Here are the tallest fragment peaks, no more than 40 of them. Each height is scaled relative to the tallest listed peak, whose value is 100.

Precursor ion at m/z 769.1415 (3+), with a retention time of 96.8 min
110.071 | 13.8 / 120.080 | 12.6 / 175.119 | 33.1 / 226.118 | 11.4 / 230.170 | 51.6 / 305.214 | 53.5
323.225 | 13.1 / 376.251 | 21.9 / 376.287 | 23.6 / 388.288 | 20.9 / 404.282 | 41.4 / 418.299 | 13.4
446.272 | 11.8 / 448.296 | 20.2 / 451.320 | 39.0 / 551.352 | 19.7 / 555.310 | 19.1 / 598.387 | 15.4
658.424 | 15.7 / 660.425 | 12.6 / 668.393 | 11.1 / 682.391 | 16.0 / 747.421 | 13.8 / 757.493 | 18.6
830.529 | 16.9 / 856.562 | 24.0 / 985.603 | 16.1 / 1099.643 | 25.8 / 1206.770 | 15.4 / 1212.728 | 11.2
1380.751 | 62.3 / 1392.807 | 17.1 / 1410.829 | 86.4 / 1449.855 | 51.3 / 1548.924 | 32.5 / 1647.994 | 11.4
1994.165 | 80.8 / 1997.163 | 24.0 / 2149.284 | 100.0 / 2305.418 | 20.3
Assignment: (tmtpro)-ASK(tmtpro)PTLNEVVIVSAIR
Posterior probability: 99%
PTMs: a TMTpro tag on the N-terminus and a TMTpro tag on K3
Chemical formula: C91[13C]14H183N23[15N]4O29
Error: +0.0 ppm
Share of listed intensity explained: 42%
Bonds covered: 10 of 15
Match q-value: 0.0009
Organism: Mus musculus
Order not shown by the fragments: S2-K3, P4-T5, I11-V12, S13-I15
Peaks accounted for: [(175.119, "y1"), (305.214, "whole tag"), (376.251, "b1"), (446.272, "y4"), (448.296, "b3 2+"), (658.424, "y6"), (757.493, "y7"), (856.562, "y8"), (985.603, "y9"), (1099.643, "y10"), (1206.770, "b6"), (1212.728, "y11"), (1410.829, "y13"), (1449.855, "b8"), (1548.924, "b9"), (1647.994, "b10"), (2305.418, "prec")]

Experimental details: Taxon: Mus musculus. Protein digestion was performed with trypsin. Data were collected on Orbitrap Fusion Lumos.